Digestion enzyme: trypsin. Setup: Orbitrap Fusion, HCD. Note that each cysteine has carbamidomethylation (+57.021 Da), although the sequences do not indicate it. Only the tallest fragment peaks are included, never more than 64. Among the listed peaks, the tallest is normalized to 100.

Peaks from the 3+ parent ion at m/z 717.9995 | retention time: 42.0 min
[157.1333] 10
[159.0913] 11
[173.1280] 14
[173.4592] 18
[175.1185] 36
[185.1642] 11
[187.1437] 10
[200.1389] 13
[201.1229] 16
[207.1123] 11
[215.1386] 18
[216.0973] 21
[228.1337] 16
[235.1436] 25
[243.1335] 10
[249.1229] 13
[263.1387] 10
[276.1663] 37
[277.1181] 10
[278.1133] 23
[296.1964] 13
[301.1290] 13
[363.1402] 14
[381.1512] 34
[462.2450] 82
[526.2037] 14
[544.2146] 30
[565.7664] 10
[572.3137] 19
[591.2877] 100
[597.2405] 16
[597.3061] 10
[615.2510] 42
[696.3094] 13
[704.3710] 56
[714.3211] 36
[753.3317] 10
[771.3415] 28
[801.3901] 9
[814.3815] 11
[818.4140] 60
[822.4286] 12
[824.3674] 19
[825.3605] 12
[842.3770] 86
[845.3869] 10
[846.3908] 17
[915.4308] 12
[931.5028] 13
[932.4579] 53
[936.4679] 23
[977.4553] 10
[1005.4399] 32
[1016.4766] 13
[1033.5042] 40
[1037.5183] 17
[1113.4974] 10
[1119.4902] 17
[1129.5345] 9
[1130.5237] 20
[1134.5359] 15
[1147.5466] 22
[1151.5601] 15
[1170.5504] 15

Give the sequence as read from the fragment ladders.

With m/z 717.9995 and charge 3+, the precursor has a neutral mass of 2150.977 Da.

y ions read from the C-terminal end; the starting point is water plus a proton (19.018):
y1 175.1185: +156.1007 = R
y2 276.1663: +101.0478 = T
y3 462.2450: +186.0787 = W
y4 591.2877: +129.0427 = E
y5 704.3710: +113.0833 = L/I
y6 818.4140: +114.0430 = N
y7 932.4579: +114.0439 = N
y8 1033.5042: +101.0463 = T
y9 1147.5466: +114.0424 = N
Beyond the last y ion, up to the whole peptide (MH+): 1004.44 = a gap, not read here

b series | from N-terminus | start H+ (1.007):
b 381.1512: +380.1439 = a gap, not read here
b 544.2146: +163.0634 = Y
b 615.2510: +71.0364 = A
b 714.3211: +99.0701 = V
b 771.3415: +57.0204 = G
b 842.3770: +71.0355 = A
b 1005.4399: +163.0629 = Y
b 1119.4902: +114.0503 = N

These steps get as far as [380.1439 Da]YAVGAYNTNNLEWTR, leaving the gaps open. L stands for leucine or isoleucine, which have the same mass.

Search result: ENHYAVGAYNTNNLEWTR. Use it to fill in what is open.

380.1439 Da is ENH, whose residues add up to 380.144.
Calculated mass 2150.977 Da; observed 2150.977 Da.

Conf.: 99%
Explained peaks: 159.09 (W immonium); 175.12 (y1); 200.14 (int(NL-28)); 215.14 (int(LE-28)); 216.10 (a2); 228.13 (int(NL)); 243.13 (int(LE)); 276.17 (y2); 278.11 (int(YN)); 301.13 (int(HY)); 363.14 (b3-18); 381.15 (b3); 462.25 (y3); 526.20 (b4-18); 544.21 (b4); 565.77 (y9-17^2+); 591.29 (y4); 597.24 (b5-18); 615.25 (b5); 696.31 (b6-18); 704.37 (y5); 714.32 (b6); 753.33 (b7-18); 771.34 (b7); 801.39 (y6-17); 814.38 (a8); 818.41 (y6); 824.37 (b8-18); 842.38 (b8); 915.43 (y7-17); 932.46 (y7); 1005.44 (b9); 1016.48 (y8-17); 1033.50 (y8); 1119.49 (b10); 1129.53 (y9-18); 1130.52 (y9-17); 1147.55 (y9)